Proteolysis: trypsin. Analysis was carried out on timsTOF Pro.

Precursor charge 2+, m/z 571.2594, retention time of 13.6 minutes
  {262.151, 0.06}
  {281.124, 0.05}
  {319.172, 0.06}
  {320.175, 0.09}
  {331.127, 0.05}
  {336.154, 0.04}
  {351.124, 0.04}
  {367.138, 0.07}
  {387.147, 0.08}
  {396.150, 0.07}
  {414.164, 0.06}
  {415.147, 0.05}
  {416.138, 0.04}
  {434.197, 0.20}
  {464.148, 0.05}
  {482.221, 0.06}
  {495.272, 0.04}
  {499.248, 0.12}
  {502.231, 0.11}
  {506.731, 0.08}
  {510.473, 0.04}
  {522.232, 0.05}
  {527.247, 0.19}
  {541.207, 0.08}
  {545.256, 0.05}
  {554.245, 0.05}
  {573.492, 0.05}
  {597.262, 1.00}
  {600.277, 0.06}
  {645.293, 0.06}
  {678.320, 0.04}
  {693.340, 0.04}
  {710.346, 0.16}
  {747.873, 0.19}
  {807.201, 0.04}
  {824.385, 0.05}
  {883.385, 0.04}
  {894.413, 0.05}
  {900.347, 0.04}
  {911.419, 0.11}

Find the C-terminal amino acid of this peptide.
R, that is, arginine.

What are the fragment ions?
{"262.151": "y(2)", "319.172": "y(3)", "434.197": "y(4)", "597.262": "y(5)", "710.346": "y(6)", "824.385": "y(7)", "911.419": "y(8)", "545.256": "b(5)", "414.164": "b(4)-H2O", "415.147": "b(4)-NH3", "527.247": "b(5)-H2O"}

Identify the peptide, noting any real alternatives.
ETSNIYDGSR
How sure: confident, 99%

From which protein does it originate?
Urocanate hydratase (hutU, A0A1J7C8S5), residues 546 to 555.